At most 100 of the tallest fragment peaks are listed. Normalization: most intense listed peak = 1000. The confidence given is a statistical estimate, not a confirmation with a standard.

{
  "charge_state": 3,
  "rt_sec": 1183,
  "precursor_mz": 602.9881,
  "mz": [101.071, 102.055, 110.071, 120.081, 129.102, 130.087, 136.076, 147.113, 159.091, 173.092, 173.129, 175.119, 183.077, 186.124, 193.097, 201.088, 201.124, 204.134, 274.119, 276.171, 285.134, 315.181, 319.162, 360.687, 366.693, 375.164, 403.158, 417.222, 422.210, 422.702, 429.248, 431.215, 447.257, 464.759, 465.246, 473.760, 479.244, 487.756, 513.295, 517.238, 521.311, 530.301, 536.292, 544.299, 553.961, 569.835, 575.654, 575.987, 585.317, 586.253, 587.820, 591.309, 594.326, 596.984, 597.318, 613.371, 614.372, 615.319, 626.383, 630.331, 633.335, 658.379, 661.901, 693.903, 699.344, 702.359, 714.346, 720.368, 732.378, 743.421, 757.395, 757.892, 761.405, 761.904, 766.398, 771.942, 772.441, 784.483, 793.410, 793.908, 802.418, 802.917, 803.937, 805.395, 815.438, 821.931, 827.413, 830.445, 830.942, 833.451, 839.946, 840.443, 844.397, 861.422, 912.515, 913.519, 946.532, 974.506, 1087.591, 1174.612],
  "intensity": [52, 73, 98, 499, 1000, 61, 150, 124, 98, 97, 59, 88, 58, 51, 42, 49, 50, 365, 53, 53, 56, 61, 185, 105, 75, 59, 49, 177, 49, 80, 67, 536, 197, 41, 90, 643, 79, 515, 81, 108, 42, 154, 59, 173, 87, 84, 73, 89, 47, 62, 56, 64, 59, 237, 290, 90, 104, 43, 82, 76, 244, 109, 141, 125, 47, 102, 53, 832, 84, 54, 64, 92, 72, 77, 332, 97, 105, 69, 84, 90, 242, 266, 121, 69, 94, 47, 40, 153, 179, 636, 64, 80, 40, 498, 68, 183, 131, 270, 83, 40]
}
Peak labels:
ion	m/z
y1	147.113
y2	204.134
y3	319.162
y4	447.257
y5	633.335
y6	720.368
y6++	360.687
y7	833.451
y8	946.532
y13++	766.398
y14++	830.445
b2	276.171
b6	732.378
b6++	366.693
b7	861.422
b7++	431.215
b8	974.506
b8++	487.756
b9	1087.591
b9++	544.299
b10	1174.612
b10++	587.820
b13++	802.418
y1-H2O	129.102
y1-NH3	130.087
y2-H2O	186.124
y4-H2O	429.248
y6-H2O	702.359
y7-H2O	815.438
y13-H2O++	757.395
b7-NH3	844.397
b7-H2O++	422.210
b7-NH3++	422.702
b8-NH3++	479.244
b13-H2O++	793.410
b13-NH3++	793.908
p-H2O+++	596.984
p-NH3+++	597.318
int(LS-CO)	173.129
int(LS)	201.124
int(SW)	274.119
int(WK)	315.181
int(SWKD)	517.238
imm Q	101.071
imm E	102.055
imm F	120.081
imm W	159.091
y13-H2O++ iso1	757.892
b13++ iso1	802.917
y14++ iso1	830.942
Proposed peptides: {"FKDRGQEILSWKDGK": "almost certain"}
Elemental formula: C81H127N23O24
Theoretical neutral mass: 1805.9424 Da
Backbone bonds with an ion: 11 of 14
From protein: Putative sigma E regulatory protein, MucB/RseB (Amuc_1499, B2UL48)
Taxon: Akkermansia muciniphila
Order taken from the database: D3-Q6

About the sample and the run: This one is from Akkermansia muciniphila ATCC BAA-835. Digestion enzyme: trypsin. How were the spectra acquired? On Orbitrap Exploris 480, using HCD.